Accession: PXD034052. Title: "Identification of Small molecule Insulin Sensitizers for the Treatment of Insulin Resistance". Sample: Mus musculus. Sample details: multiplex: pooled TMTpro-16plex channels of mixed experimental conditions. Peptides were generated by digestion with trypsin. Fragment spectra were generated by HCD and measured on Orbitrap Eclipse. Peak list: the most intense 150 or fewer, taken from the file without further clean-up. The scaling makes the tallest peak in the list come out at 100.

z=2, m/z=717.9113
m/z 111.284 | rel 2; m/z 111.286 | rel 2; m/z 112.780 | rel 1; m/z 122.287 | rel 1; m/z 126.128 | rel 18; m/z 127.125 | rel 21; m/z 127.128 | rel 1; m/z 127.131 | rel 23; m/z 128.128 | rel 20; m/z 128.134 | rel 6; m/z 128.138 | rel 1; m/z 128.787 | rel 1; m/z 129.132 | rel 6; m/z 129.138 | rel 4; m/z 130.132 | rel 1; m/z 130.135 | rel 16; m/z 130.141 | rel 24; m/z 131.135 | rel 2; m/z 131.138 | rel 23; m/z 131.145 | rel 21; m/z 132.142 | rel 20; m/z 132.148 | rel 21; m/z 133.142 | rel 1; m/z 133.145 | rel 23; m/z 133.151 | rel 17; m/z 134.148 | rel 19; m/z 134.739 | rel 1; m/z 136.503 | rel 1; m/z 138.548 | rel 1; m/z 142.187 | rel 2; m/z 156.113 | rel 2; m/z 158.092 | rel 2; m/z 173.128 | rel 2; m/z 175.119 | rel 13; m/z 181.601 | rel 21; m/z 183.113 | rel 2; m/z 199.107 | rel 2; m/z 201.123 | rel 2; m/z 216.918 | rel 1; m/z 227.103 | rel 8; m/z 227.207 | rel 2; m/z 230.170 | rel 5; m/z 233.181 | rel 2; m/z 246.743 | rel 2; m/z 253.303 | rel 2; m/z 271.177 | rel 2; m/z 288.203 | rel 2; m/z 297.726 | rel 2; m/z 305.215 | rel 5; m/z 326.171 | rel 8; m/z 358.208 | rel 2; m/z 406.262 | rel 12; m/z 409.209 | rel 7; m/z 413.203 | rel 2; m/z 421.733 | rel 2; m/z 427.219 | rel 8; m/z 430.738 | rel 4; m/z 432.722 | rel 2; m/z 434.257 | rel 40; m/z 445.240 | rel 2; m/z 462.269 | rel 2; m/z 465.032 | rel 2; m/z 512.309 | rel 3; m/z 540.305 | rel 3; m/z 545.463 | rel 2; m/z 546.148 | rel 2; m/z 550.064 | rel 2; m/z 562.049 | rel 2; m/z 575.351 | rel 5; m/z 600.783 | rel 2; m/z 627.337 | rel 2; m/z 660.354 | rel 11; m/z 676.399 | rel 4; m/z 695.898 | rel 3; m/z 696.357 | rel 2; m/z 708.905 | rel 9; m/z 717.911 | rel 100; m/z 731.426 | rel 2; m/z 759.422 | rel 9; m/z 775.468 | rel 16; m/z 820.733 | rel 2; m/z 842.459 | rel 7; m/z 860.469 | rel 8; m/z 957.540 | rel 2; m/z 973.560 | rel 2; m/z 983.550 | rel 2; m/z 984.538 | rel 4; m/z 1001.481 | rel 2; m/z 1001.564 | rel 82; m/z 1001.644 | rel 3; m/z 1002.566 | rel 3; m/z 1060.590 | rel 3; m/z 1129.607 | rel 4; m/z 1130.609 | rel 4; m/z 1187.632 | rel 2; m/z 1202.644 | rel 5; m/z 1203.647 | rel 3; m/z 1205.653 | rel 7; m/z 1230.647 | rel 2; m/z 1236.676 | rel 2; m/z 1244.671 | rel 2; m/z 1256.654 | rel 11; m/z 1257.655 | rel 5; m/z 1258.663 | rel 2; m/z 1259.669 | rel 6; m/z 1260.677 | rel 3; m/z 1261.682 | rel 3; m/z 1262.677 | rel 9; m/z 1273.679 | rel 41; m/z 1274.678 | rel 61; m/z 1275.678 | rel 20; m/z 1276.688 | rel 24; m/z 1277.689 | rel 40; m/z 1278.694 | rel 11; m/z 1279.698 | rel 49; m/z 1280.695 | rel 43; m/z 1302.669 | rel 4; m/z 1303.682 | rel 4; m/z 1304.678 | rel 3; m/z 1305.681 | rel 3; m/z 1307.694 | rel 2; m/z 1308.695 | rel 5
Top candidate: (tmtpro)-EPEVTISSIR - near certain, 99%
Mods: a TMTpro tag on the N-terminus; Theoretical neutral mass: 1433.8050 Da; Cleavages seen: 8 of 9; Protein match: ADP-ribosylation factor GTPase-activating protein 2 (Arfgap2, Q99K28); Residues the ladder does not order: P2-E3
Fragment ions:
717.911: precursor++
1001.564: y(9)
434.257: b(1)
130.141: tag reporter
127.131: tag reporter
131.138: tag reporter
133.145: tag reporter
132.148: tag reporter
131.145: tag reporter
127.125: tag reporter
132.142: tag reporter
128.128: tag reporter
134.148: tag reporter
126.128: tag reporter
133.151: tag reporter
775.468: y(7)
130.135: tag reporter
175.119: y(1)
406.262: a(1)
660.354: b(3)
759.422: b(4)
708.905: precursor-H2O++
326.171: int PEV
860.469: b(5)
427.219: int PEVT
842.459: b(5)-H2O
128.134: tag reporter
129.132: tag reporter
575.351: y(5)
305.215: tag ion
1129.607: b(8)-H2O
1130.609: b(8)-H2O isotope
676.399: y(6)
129.138: tag reporter
984.538: y(9)-NH3
1002.566: y(9) isotope
540.305: int PEVTI
1060.590: b(7)
983.550: y(9)-H2O
731.426: a(4)
271.177: y(2)-NH3
288.203: y(2)
462.269: y(4)
158.092: y(1)-NH3
358.208: y(3)-NH3
627.337: int PEVTIS
973.560: b(6)
445.240: y(4)-NH3
131.135: tag reporter
130.132: tag reporter
127.128: tag reporter
133.142: tag reporter
128.138: tag reporter